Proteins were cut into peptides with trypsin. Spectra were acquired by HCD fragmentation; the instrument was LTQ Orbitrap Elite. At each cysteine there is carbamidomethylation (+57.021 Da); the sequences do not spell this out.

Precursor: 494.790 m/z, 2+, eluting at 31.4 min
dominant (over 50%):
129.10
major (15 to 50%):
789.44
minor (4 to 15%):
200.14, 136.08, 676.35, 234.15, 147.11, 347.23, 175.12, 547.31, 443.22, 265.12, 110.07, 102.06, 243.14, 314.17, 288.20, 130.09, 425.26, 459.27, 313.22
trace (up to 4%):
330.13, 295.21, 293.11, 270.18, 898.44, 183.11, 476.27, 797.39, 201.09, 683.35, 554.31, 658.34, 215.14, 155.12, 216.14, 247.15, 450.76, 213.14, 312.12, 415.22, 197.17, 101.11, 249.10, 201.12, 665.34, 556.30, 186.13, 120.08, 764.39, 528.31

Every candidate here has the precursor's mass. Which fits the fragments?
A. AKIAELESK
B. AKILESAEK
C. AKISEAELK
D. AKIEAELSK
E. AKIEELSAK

Result: D, AKIEAELSK. Totals of matched b and y ions: 8 for A, 6 for B, 6 for C, 10 for D and 7 for E.

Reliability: 0.99
Peaks accounted for: imm K at 101.11; imm E at 102.06; y1-H2O at 129.10; y1-NH3 at 130.09; y1 at 147.11; b2-NH3 at 183.11; b2 at 200.14; y2-H2O at 216.14; y2 at 234.15; b3-H2O at 295.21; int EAE-H2O at 312.12; b3 at 313.22; int IEA at 314.17; int EAE at 330.13; y3 at 347.23; int IEAE at 443.22; y8-NH3++ at 450.76; y8++ at 459.27; y4 at 476.27; y5 at 547.31; y6-H2O at 658.34; y6 at 676.35; y7 at 789.44